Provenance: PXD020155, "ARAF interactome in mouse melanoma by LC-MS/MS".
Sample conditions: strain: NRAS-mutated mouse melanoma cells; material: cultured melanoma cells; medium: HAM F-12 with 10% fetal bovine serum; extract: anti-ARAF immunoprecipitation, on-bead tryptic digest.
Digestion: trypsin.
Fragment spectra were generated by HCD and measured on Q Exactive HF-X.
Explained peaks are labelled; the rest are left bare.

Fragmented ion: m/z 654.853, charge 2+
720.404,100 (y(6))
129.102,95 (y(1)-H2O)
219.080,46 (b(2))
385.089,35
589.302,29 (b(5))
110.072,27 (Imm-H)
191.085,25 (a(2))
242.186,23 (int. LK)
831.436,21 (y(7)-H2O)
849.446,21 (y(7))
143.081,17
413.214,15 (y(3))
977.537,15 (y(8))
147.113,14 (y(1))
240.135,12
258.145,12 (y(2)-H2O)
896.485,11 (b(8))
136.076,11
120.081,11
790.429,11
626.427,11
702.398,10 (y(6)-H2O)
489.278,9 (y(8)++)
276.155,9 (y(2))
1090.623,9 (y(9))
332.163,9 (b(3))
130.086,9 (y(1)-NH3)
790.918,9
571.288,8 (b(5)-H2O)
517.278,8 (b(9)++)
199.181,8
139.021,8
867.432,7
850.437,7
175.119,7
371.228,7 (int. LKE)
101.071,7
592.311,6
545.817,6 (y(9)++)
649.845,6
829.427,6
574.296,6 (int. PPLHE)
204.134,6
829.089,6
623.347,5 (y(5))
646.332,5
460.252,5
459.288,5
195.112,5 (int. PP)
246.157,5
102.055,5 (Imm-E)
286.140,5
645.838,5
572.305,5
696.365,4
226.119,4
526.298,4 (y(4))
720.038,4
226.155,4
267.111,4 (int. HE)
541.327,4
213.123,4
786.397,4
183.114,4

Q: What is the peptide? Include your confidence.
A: SMLKEPPLHEK, high, 99%